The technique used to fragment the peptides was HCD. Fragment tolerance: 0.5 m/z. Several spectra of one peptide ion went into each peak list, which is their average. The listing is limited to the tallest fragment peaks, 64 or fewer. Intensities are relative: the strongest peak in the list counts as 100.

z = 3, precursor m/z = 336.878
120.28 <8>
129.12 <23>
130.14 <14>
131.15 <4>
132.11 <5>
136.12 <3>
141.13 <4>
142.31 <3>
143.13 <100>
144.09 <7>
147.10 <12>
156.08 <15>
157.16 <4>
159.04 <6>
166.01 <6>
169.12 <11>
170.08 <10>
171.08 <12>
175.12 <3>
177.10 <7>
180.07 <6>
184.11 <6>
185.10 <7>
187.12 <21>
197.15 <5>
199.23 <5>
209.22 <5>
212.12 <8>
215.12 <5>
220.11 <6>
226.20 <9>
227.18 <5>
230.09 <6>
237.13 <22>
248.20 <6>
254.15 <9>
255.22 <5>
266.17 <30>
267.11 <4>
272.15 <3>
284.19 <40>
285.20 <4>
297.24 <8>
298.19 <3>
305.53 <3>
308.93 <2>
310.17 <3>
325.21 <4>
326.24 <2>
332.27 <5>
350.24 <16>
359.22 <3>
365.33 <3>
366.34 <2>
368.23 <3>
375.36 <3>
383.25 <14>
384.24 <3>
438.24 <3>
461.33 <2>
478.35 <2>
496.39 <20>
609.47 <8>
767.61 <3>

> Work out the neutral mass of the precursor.
It comes to 1007.612 Da, via (m/z − 1.00728) × 3.

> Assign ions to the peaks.
147.10: y1+
284.19: y2+
383.25: y3+
496.39: y4+
609.47: y5+
171.08: b2+
129.12: y1-H2O+
266.17: y2-H2O+
478.35: y4-H2O+
143.13: a2+

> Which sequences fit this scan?
GLAGTILVHK (confident)

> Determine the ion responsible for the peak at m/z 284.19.
The ion at m/z 284.19 is y2+, corresponding to the last 2 residues (HK), charge 1+.